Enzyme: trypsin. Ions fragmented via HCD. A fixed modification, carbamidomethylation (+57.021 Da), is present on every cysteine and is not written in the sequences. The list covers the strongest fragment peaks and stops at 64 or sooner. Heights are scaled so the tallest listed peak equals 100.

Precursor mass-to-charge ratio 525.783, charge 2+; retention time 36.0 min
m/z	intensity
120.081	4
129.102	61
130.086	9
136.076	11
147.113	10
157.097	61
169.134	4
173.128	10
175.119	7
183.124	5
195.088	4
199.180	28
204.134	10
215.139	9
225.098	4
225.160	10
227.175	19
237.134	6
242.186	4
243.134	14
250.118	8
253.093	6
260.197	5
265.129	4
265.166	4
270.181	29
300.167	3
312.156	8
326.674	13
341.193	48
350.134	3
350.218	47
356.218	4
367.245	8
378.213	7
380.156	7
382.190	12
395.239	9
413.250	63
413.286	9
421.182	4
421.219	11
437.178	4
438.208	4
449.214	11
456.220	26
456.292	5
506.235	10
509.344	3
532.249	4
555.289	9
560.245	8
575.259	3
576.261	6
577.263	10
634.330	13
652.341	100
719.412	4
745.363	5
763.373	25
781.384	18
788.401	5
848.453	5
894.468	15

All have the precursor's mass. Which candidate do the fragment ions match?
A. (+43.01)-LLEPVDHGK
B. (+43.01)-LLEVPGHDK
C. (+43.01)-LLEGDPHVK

(+43.01)-LLEPVDHGK (A). The b and y ions that match come to 11 for A, 8 for B and 7 for C.

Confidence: confident, 99%
Assignments:
- a1, 129.10
- y1-NH3, 130.09
- y1, 147.11
- b1, 157.10
- int. HG, 195.09
- y2, 204.13
- int. LE-CO, 215.14
- int. DH-CO, 225.10
- a2, 242.19
- int. LE, 243.13
- int. DH, 253.09
- b2, 270.18
- int. PVD, 312.16
- y6 2+, 326.67
- y3, 341.19
- y7-H2O 2+, 382.19
- y4-H2O, 438.21
- int. PVDH, 449.21
- y4, 456.22
- int. PVDHG, 506.24
- y5, 555.29
- y6-H2O, 634.33
- y6, 652.34
- y7-H2O, 763.37
- y7, 781.38
- y8, 894.47